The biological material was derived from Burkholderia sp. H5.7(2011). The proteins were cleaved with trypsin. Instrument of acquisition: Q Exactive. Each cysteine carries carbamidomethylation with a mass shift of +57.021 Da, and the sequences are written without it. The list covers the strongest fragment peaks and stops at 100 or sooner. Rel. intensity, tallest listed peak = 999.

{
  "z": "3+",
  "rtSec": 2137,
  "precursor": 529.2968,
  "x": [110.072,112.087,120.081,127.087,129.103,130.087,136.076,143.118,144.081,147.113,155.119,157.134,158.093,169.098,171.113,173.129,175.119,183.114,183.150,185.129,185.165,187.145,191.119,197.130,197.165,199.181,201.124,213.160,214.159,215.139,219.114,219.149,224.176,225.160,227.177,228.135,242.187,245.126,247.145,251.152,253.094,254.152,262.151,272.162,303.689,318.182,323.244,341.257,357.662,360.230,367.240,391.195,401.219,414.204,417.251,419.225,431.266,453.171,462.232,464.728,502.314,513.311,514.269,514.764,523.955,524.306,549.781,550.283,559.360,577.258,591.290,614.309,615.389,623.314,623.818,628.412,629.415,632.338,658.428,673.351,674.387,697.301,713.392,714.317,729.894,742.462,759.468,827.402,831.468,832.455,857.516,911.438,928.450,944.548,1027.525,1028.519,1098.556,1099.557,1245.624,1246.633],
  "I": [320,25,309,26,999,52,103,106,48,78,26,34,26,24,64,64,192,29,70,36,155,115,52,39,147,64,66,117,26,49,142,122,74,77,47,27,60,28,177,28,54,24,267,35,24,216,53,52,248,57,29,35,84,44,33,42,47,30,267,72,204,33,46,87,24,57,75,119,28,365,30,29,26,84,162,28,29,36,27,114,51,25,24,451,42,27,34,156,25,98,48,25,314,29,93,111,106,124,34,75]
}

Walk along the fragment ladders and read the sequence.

The neutral mass of the precursor (m/z 529.2968, 3+) is 1584.869 Da.

y-ion series, C-terminus onward, starting at 19.018 (water plus a proton):
y1 175.119: +156.101 = R
y2 262.151: +87.032 = S
y3 391.195: +129.044 = E
y4 462.232: +71.037 = A
y5 577.258: +115.026 = D
y6 714.317: +137.059 = H
y7 827.402: +113.085 = L/I
y8 928.450: +101.048 = T
y9 1027.525: +99.075 = V
y10 1098.556: +71.031 = A
y11 1245.624: +147.068 = F
Last y -> MH+ (whole peptide): 340.25 = a stretch that the mass alone does not identify

We read the b series from the N-terminus, starting from a proton (1.007):
b2 242.187: +241.180 = a mass that would fit K + L/I
b3 341.257: +99.070 = V
b5 559.360: +218.103 = a mass that would fit A + F
b6 658.428: +99.068 = V

Sequence with mass gaps: [241.180]VFAVTLHDAESR. L = Leu or Ile.

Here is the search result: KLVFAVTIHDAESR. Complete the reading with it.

- KL: calculated 241.179, observed 241.180
Whole peptide: calculated 1584.862 Da, measured 1584.869.

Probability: 0.99
Fragment assignments: y6 714.317, y5 577.258, immonium H 110.072, y8 928.450, immonium F 120.081, y4 462.232, y2 262.151, y6^2 357.662, internal VFA 318.182, y1 175.119, internal VF 247.145, y7 827.402, internal LV-CO 185.165, internal FA 219.114, y10+i 1099.557, internal VF-CO 219.149, internal LV 213.160, internal TI-CO 187.145, y10 1098.556, internal AV-CO 143.118, y9 1027.525, y11^2 623.314, b2-NH3 225.160, y10^2 549.781, b2-H2O 224.176, y8^2 464.728, internal VT 201.124, internal AV 171.113, internal VT-CO 173.129, b2 242.187, internal LVF 360.230, internal HD 253.094, b3-H2O 323.244, internal FA-CO 191.119, b3 341.257, internal TI 215.139, internal LVFA 431.266, y7^2 414.204, internal TI-H2O 197.130, internal AVT 272.162, y3 391.195, y11 1245.624, internal VFAV 417.251, internal HDAE 453.171, internal VT-H2O 183.114, y11-H2O^2 614.309, internal IH 251.152, y2-NH3 245.126, b5 559.360, b6 658.428, y1-NH3 158.093, immonium R-NH3 112.087, internal AVT-H2O 254.152